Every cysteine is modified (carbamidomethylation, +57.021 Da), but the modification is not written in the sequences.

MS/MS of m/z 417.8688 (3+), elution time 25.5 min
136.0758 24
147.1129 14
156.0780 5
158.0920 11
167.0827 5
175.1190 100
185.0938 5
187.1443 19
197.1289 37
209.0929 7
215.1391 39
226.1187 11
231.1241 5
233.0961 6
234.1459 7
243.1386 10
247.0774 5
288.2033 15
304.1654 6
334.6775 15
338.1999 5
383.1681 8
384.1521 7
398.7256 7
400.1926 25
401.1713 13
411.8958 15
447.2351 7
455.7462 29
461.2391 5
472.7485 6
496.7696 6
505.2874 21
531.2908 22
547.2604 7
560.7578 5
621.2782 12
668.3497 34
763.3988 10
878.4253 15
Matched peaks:
* 147.1129 = y1 +K
* 234.1459 = y2 +S
* 763.3988 = y7
* 878.4253 = y8 +D
* 560.7578 = y10-H2O²⁺
* 215.1391 = a2
Best match: IEMDGTENKSK (0.99)
Modifications: none; Elemental formula: C50H86N14O21S; Theoretical neutral mass: 1250.5813 Da; Source protein: Alpha-enolase (ENO1, P06733); Residues: 95-105; Neutral mass: 1250.585 Da

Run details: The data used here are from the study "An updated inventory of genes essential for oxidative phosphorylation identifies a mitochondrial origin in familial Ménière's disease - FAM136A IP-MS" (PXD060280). Organism of origin: Homo sapiens. Digestion protease: trypsin. Instrument: Orbitrap Exploris 480 (fragmentation by HCD).